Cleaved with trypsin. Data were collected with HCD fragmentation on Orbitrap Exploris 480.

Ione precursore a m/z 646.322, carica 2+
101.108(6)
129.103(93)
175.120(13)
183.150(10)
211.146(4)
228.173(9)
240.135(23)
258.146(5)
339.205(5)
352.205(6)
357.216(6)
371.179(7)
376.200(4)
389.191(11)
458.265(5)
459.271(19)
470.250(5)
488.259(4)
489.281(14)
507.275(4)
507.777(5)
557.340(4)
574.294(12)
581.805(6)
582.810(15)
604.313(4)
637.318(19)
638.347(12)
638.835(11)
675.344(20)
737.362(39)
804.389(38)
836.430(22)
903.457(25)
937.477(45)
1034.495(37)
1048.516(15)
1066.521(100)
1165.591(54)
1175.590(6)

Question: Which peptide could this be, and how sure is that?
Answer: EKMVEADLGGSR [0.99]

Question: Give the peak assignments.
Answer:
- 101.11: Imm-K
- 175.12: y1
- 240.14: b2-H2O
- 258.15: b2
- 371.18: b3-H2O
- 376.20: y4
- 389.19: b3
- 470.25: b4-H2O
- 488.26: b4
- 489.28: y5
- 581.81: y11++
- 604.31: y6
- 637.32: parent-H2O++
- 675.34: y7
- 804.39: y8
- 903.46: y9
- 1034.50: y10

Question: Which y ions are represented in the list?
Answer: y1, y4, y5, y6, y7, y8, y9, y10 and y11.

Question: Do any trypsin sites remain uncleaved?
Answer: The count is 1, after K2.

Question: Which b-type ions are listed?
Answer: b2, b3 and b4.

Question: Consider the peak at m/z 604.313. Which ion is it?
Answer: Peak m/z 604.313 -> y6: the last 6 residues (DLGGSR), charge 1+.